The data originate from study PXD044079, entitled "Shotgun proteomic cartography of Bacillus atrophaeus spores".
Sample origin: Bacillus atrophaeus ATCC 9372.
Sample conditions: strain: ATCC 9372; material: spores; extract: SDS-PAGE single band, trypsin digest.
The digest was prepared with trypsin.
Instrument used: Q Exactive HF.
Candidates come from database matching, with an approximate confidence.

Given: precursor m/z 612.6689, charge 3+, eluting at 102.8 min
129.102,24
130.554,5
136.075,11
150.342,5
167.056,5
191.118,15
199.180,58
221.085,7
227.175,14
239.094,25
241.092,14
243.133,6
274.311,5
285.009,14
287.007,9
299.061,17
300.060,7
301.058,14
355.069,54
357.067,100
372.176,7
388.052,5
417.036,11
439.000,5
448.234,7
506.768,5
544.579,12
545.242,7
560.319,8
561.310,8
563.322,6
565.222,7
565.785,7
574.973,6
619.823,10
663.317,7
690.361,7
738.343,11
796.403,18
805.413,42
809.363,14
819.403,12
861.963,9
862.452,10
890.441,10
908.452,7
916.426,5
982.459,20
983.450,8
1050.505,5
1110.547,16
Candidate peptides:
1. LIEEIKKYEELWSR	near certain
Theoretical neutral mass: 1834.9829 Da; Precursor error: +1.1 ppm; Bonds covered: 9 of 13; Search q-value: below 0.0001; Protein: Cyclic-di-AMP phosphodiesterase (BATR1942_18350, A0ABM5M329); Species: Bacillus atrophaeus; Measured neutral mass: 1834.985 Da
Marked peaks: 136.075 Imm-Y, 199.180 a2+, 227.175 b2+, 372.176 int IEE, 448.234 y3+, 561.310 y4+, 574.973 y13+++, 619.823 y9++, 690.361 y5+, 796.403 y12-H2O++, 805.413 y12++, 819.403 y6+, 861.963 y13++, 982.459 y7+, 1110.547 y8+